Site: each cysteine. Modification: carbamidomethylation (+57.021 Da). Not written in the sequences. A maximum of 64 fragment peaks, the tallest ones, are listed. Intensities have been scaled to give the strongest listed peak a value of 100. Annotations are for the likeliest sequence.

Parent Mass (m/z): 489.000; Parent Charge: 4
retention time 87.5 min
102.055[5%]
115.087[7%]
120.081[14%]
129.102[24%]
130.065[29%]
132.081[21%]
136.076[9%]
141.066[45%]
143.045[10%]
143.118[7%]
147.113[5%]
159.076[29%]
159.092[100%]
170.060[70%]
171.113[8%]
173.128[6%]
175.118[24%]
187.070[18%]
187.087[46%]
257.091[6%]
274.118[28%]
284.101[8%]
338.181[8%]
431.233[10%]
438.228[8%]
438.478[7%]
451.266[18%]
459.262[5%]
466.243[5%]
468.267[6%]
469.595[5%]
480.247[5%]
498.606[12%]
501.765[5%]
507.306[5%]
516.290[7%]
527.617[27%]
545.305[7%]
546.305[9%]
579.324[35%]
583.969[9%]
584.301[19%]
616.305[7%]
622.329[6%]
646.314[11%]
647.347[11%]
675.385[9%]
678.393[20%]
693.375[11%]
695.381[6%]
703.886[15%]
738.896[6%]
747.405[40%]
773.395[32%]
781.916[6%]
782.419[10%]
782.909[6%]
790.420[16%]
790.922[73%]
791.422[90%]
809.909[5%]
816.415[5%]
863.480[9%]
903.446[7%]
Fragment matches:
- 175.12: y1 +R
- 338.18: y2 +Y
- 451.27: y3 +L
- 579.32: y4 +Q
- 678.39: y5 +V
- 468.27: y7²⁺ +EK
- 647.35: y10²⁺ +SRD
- 703.89: y11²⁺ +L
- 469.60: y11³⁺
- 747.41: y12²⁺ +S
- 498.61: y12³⁺
- 790.92: y13²⁺ +S
- 527.62: y13³⁺
- 187.07: b2 +AD
- 459.26: y7-H2O²⁺
- 695.38: y11-NH3²⁺
- 738.90: y12-NH3²⁺
- 781.92: y13-H2O²⁺
- 159.08: a2
- 274.12: int(WS)
- 102.06: imm(E)
- 136.08: imm(Y)
- 159.09: imm(W)
- 782.42: y13-H2O²⁺ M+1
- 791.42: y13²⁺ M+1
Sequence: ADWSSLSRDEKVQLYR
Posterior probability: 0.99
Mods: none
Monoisotopic mass: 1951.9752 Da
Backbone bonds with an ion: 11 of 15
Protein's organism: Mus musculus
Order not shown by the fragments: A1-D2, S7-D9, E10-K11

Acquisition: Material from Mus musculus was analysed. The protein sample was treated with trypsin for digestion.